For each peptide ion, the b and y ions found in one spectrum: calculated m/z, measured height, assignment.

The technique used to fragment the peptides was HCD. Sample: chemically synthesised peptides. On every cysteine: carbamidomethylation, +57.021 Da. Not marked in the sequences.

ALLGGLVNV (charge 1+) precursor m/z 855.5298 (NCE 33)
m/z 185.128, intensità 223 b2;
m/z 232.129, intensità 265 y2;
m/z 298.213, intensità 96 b3;
m/z 331.198, intensità 107 y3;
m/z 355.234, intensità 58 b4;
m/z 412.255, intensità 1000 b5;
m/z 444.282, intensità 13 y4;
m/z 525.340, intensità 467 b6;
m/z 558.325, intensità 13 y6;
m/z 624.408, intensità 110 b7;
m/z 671.409, intensità 24 y7;
m/z 738.451, intensità 31 b8

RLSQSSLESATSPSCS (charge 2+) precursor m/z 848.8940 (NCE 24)
m/z 266.081, intensità 151 y2;
m/z 270.192, intensità 14 b2;
m/z 353.113, intensità 28 y3;
m/z 357.224, intensità 7 b3;
m/z 450.165, intensità 1000 y4;
m/z 485.283, intensità 20 b4;
m/z 494.757, intensità 7 b9++;
m/z 530.275, intensità 8 b10++;
m/z 537.197, intensità 297 y5;
m/z 572.315, intensità 14 b5;
m/z 580.799, intensità 11 b11++;
m/z 624.315, intensità 5 b12++;
m/z 638.245, intensità 84 y6;
m/z 659.347, intensità 23 b6;
m/z 672.841, intensità 4 b13++;
m/z 709.282, intensità 45 y7;
m/z 716.357, intensità 15 b14++;
m/z 772.431, intensità 67 b7;
m/z 796.314, intensità 56 y8;
m/z 796.373, intensità 12 b15++;
m/z 901.474, intensità 146 b8;
m/z 925.357, intensità 30 y9;
m/z 988.506, intensità 74 b9;
m/z 1038.441, intensità 7 y10;
m/z 1059.543, intensità 162 b10;
m/z 1125.473, intensità 5 y11;
m/z 1160.591, intensità 261 b11;
m/z 1212.505, intensità 3 y12;
m/z 1247.623, intensità 744 b12;
m/z 1340.563, intensità 3 y13;
m/z 1431.707, intensità 64 b14

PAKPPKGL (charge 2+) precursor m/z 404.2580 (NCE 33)
m/z 132.102, intensità 27 y1;
m/z 169.097, intensità 108 b2;
m/z 189.123, intensità 42 y2;
m/z 197.626, intensità 2 b4++;
m/z 246.152, intensità 2 b5++;
m/z 256.166, intensità 14 y5++;
m/z 297.192, intensità 31 b3;
m/z 310.200, intensità 70 b6++;
m/z 317.218, intensità 48 y3;
m/z 320.213, intensità 21 y6++;
m/z 338.711, intensità 18 b7++;
m/z 355.732, intensità 4 y7++;
m/z 394.245, intensità 27 b4;
m/z 414.271, intensità 145 y4;
m/z 491.298, intensità 7 b5;
m/z 511.324, intensità 1000 y5;
m/z 619.393, intensità 6 b6;
m/z 639.419, intensità 131 y6;
m/z 676.414, intensità 6 b7;
m/z 710.456, intensità 133 y7

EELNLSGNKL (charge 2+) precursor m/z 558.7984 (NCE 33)
m/z 132.102, intensità 84 y1;
m/z 259.092, intensità 687 b2;
m/z 260.197, intensità 324 y2;
m/z 316.192, intensità 12 y6++;
m/z 372.177, intensità 128 b3;
m/z 374.240, intensità 107 y3;
m/z 429.756, intensità 11 y8++;
m/z 431.261, intensità 391 y4;
m/z 486.219, intensità 97 b4;
m/z 518.293, intensità 1000 y5;
m/z 599.304, intensità 53 b5;
m/z 631.377, intensità 417 y6;
m/z 745.420, intensità 468 y7;
m/z 858.504, intensità 309 y8;
m/z 985.495, intensità 7 b9;
m/z 987.547, intensità 27 y9

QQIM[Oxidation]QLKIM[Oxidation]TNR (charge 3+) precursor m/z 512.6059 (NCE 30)
m/z 175.119, intensità 114 y1;
m/z 257.124, intensità 116 b2;
m/z 289.162, intensità 37 y2;
m/z 325.668, intensità 108 y5++;
m/z 389.716, intensità 463 y6++;
m/z 390.210, intensità 335 y3;
m/z 446.258, intensità 340 y7++;
m/z 510.287, intensità 356 y8++;
m/z 517.244, intensità 41 b4;
m/z 537.245, intensità 429 y4;
m/z 583.805, intensità 1000 y9++;
m/z 640.347, intensità 761 y10++;
m/z 650.329, intensità 519 y5;
m/z 778.424, intensità 228 y6;
m/z 891.508, intensità 53 y7;
m/z 1019.567, intensità 88 y8